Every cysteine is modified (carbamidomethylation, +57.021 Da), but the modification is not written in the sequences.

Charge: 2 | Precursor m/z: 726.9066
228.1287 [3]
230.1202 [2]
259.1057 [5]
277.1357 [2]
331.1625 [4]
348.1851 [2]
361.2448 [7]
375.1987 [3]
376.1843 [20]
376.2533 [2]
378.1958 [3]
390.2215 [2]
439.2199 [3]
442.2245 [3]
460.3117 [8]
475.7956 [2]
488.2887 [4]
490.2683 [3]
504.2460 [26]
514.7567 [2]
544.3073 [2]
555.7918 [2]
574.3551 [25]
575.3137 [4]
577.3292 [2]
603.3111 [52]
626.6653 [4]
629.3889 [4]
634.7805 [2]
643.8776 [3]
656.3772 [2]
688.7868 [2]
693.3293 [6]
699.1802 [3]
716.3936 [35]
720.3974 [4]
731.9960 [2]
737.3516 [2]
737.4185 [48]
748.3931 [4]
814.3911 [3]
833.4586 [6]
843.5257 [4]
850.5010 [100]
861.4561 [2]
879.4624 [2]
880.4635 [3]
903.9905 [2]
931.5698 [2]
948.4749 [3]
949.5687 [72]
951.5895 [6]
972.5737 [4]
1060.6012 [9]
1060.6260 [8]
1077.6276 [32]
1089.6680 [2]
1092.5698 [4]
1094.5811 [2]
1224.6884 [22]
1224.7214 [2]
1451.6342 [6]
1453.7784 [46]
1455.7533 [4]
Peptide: DLFQVIYNVK(+86.04)K, very likely
PTMs: hydroxyisobutyrylation on K10
Formula: C69H109N15O19
Monoisotopic mass: 1451.8024 Da
Intensity explained: 73%
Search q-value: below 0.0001
Protein: Disabled homolog 2 (Dab2, P98078)
Position in protein: 164-174
Labelled peaks:
y6 850.5010
y7 949.5687
b5 603.3111
y5 737.4185
b6 716.3936
y8 1077.6276
b4 504.2460
y4 574.3551
y9 1224.6884
b3 376.1843
y8-NH3 1060.6012
y3 460.3117
y2 361.2448
LFQV internal 488.2887
y5-NH3 720.3974
a5 575.3137
b9 1092.5698
FQV internal 375.1987
VIYN internal 490.2683
b7-H2O 861.4561
b7 879.4624

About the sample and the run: Sampled organism(s): Mus musculus. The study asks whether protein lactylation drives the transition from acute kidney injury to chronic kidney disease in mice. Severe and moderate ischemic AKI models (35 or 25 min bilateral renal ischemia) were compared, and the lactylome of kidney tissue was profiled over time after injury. Protein cleavage by trypsin. MS used: timsTOF Pro. Fragment m/z values are singly charged equivalents where a charge could be assigned, and as recorded otherwise.